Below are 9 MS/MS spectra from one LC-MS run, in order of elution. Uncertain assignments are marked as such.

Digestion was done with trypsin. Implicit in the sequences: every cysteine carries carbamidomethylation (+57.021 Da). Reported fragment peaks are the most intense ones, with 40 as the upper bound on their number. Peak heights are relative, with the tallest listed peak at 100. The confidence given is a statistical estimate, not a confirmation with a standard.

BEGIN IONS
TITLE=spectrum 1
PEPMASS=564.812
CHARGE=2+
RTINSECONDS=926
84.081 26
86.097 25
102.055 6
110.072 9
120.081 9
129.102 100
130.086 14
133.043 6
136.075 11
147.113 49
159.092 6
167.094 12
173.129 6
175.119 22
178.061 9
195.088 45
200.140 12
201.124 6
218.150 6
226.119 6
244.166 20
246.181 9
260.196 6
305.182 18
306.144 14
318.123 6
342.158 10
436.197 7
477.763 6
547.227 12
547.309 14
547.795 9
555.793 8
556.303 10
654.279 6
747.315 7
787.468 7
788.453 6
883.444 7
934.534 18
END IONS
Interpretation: GHFDKAGVAVK
ID confidence: probable
Ions assigned: y1-H2O = 129.102, y1 = 147.113, b2 = 195.088, immonium K-NH3 = 84.081, y9 = 934.534, y1-NH3 = 130.086, a2 = 167.094, precursor-NH3 2+ = 556.303, b3 = 342.158, y2 = 246.181, immonium H = 110.072, immonium F = 120.081, b9 = 883.444, y8 = 787.468

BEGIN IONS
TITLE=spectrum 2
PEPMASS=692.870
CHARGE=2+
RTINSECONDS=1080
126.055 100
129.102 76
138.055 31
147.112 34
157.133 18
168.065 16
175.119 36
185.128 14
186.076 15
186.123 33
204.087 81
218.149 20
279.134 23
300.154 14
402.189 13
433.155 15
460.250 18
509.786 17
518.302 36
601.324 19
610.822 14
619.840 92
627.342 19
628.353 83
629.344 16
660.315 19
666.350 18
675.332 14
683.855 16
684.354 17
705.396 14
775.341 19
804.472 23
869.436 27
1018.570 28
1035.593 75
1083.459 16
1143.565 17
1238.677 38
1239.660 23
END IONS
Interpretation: MNRPITAGPGATAK
ID confidence: probable
Ions assigned: y1-H2O = 129.102, y1 = 147.112, y2 = 218.149, y13 2+ = 627.342, y7 = 601.324, precursor-NH3 2+ = 684.354, precursor-H2O 2+ = 683.855, b13-H2O 2+ = 610.822, b3 = 402.189

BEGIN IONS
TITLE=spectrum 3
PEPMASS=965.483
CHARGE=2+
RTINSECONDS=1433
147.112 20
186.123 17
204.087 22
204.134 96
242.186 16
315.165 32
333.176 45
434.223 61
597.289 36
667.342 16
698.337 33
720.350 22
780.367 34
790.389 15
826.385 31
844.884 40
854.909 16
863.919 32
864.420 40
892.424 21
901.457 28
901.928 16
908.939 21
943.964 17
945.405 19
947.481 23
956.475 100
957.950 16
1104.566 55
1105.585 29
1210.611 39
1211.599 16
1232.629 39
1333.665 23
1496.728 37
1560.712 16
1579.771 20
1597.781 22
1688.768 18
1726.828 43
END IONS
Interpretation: IKEYADRVEGATYTEGK
ID confidence: confident
Ions assigned: precursor-H2O 2+ = 956.475, y2 = 204.134, y4 = 434.223, b9 = 1104.566, y3 = 333.176, b15 = 1726.828, b15 2+ iso1 = 864.420, y15 2+ = 844.884, y11 = 1210.611, b11 = 1232.629, b13 = 1496.728, y5 = 597.289, y14 2+ = 780.367, y6 = 698.337, b15 2+ = 863.919, y3-H2O = 315.165, y8 = 826.385, b12 = 1333.665, b6 = 720.350, b14 = 1597.781, b16 2+ = 892.424, y16 2+ = 908.939, y1 = 147.112, b14-H2O = 1579.771, y15 = 1688.768, y2-H2O = 186.123, b2 = 242.186, b12 2+ = 667.342, b15-H2O 2+ = 854.909, b14-H2O 2+ = 790.389

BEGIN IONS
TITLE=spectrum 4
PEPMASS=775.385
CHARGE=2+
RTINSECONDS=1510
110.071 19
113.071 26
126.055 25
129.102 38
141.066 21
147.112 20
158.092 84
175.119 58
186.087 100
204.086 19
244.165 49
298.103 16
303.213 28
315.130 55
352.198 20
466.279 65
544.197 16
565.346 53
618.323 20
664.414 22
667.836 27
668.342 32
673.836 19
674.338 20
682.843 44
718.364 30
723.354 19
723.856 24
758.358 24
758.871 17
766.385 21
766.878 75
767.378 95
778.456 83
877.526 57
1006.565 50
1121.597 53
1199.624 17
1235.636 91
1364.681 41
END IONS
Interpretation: NAENDEVNVVYKR
ID confidence: confident
Ions assigned: b2 = 186.087, precursor-NH3 2+ iso1 = 767.378, y10 = 1235.636, a2 = 158.092, y6 = 778.456, precursor-NH3 2+ = 766.878, y3 = 466.279, y1 = 175.119, y7 = 877.526, b3 = 315.130, y9 = 1121.597, y4 = 565.346, y8 = 1006.565, y11 2+ = 682.843, y11 = 1364.681, y12 2+ = 718.364, y2 = 303.213, y5 = 664.414, precursor-H2O 2+ = 766.385, y10 2+ = 618.323, y11-H2O 2+ iso1 = 674.338, y11-H2O 2+ = 673.836, b3-NH3 = 298.103, b5 = 544.197

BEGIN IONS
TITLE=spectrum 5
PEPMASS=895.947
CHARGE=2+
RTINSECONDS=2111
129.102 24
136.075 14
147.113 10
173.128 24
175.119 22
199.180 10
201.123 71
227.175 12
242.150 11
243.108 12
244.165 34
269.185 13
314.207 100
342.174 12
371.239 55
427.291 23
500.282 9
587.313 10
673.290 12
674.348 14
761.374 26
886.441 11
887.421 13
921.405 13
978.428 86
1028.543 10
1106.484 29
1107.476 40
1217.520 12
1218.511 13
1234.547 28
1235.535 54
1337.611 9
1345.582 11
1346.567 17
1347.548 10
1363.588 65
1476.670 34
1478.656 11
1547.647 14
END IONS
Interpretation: AGIDDKYLEQYGKYK
ID confidence: possible
Ions assigned: y1-H2O = 129.102, immonium Y = 136.075, precursor-NH3 2+ = 887.421, b3 = 242.150, y8 = 1028.543, y1 = 147.113

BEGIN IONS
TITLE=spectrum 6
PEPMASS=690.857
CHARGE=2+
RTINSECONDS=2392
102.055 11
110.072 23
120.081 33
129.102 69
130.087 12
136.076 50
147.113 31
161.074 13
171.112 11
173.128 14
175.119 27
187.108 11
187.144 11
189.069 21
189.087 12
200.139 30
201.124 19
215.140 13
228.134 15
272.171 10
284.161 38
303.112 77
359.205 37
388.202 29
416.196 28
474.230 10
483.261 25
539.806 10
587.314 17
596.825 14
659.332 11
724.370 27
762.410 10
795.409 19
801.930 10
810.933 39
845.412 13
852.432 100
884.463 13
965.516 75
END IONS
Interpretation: GMNILGAHIDSPR
ID confidence: confident
Ions assigned: y8 = 852.432, b3 = 303.112, y9 = 965.516, y3 = 359.205, internal-NI-CO = 200.139, a4 = 388.202, b4 = 416.196, y1 = 175.119, y6 = 724.370, y9 2+ = 483.261, immonium H = 110.072, b2 = 189.069, y7 = 795.409, y5 = 587.314, internal-NI = 228.134, y11 2+ = 596.825, a2 = 161.074, internal-LG = 171.112, y10 2+ = 539.806, y2 = 272.171, y4 = 474.230

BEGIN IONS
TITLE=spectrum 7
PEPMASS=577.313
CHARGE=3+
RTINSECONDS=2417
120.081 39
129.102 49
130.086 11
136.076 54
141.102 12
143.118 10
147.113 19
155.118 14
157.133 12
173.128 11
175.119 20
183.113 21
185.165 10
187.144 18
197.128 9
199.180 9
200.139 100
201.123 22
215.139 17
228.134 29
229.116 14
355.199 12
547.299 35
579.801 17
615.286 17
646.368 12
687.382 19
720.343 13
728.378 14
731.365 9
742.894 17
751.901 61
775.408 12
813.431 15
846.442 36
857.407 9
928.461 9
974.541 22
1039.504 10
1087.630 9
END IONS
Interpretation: NIESAQLKAEVPQFR
ID confidence: confident
Ions assigned: a2 = 200.139, y13 2+ = 751.901, immonium F = 120.081, y7 = 846.442, y4 = 547.299, b2 = 228.134, y8 = 974.541, y1 = 175.119, y12 2+ = 687.382, y13-H2O 2+ = 742.894, y6 = 775.408, y5 = 646.368, internal-VP = 197.128, y9 = 1087.630

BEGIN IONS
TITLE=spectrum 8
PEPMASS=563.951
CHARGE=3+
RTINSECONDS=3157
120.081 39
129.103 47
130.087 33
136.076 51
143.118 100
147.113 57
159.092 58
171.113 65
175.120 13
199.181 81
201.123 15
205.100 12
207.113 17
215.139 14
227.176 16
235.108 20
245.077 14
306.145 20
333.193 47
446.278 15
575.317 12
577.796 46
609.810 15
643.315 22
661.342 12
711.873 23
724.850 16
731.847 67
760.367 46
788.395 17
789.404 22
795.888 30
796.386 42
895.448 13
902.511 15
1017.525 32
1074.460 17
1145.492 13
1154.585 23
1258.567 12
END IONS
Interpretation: VAAYMHDLDVELWK
ID confidence: confident
Ions assigned: a2 = 143.118, b2 = 171.113, immonium W = 159.092, y1 = 147.113, immonium Y = 136.076, y2 = 333.193, y1-H2O = 129.103, y12 2+ = 760.367, y9 2+ = 577.796, y13 2+ iso1 = 796.386, y1-NH3 = 130.087, y8 = 1017.525, y13 2+ = 795.888, y9 = 1154.585, y10 2+ = 643.315, internal-AAY = 306.145, internal-AY = 235.108, internal-AY-CO = 207.113, y11 2+ = 724.850, y3 = 446.278, y4 = 575.317

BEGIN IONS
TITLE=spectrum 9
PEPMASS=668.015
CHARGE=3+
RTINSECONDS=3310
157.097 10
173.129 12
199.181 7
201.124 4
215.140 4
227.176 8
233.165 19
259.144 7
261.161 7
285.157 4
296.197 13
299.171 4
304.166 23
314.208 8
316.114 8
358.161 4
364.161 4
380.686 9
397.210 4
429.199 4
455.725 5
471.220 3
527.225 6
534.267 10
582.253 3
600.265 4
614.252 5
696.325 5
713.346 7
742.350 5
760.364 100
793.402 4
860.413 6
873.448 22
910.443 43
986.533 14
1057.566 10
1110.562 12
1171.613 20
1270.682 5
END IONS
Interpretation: GVFLEDAVNALIPEHYSK
ID confidence: confident
Ions assigned: y6 = 760.364, b3 = 304.166, y7 = 873.448, y10 = 1171.613, internal-FL-CO = 233.165, y8 = 986.533, y4 = 534.267, b2 = 157.097, y9 = 1057.566, y6 2+ = 380.686, internal-LI = 227.176, internal-EDA = 316.114, internal-FL = 261.161, internal-LI-CO = 199.181, internal-PEHY = 527.225, y11 = 1270.682, y6-H2O = 742.350, y14 2+ = 793.402, y3 = 397.210, internal-PEH = 364.161, internal-LEDA = 429.199, internal-AVN = 285.157, internal-LED = 358.161, internal-NAL = 299.171